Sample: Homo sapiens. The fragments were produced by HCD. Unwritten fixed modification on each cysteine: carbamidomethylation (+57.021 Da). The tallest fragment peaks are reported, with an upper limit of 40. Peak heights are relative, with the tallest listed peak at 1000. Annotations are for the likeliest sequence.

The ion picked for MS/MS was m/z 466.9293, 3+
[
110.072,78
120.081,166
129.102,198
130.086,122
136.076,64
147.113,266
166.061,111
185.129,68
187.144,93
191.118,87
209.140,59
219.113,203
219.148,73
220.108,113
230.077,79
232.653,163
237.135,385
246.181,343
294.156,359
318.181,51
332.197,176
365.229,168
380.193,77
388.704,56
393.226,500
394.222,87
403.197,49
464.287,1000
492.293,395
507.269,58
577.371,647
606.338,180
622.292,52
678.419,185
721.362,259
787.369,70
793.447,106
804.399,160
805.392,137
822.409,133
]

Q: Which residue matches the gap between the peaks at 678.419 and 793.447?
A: The spacing comes out at 115.028. That corresponds to aspartate (D), residue mass 115.027.

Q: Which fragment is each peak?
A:
mz,ion
147.11,y1 +K
246.18,y2 +V
464.29,y4 +AF
577.37,y5 +I
678.42,y6 +T
793.45,y7 +D
237.14,b2 +VH
294.16,b3 +G
393.23,b4 +V
492.29,b5 +V
606.34,b6 +N
721.36,b7 +D
822.41,b8 +T
129.10,y1-18
130.09,y1-17
804.40,b8-18
805.39,b8-17
403.20,b8-17^2
209.14,a2
365.23,a4
185.13,int IA
191.12,int AF-28
219.11,int AF
230.08,int ND
318.18,int AFV
332.20,int IAF
110.07,imm H
120.08,imm F

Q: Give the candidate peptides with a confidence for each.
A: VHGVVNDTIAFVK
Confidence in the match: 99%

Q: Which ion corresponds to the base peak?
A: At m/z 464.287: y4, corresponding to the last 4 residues (AFVK), charge 1+.

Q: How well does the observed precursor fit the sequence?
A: The theoretical m/z is 466.9295, which gives an error of -0.4 ppm.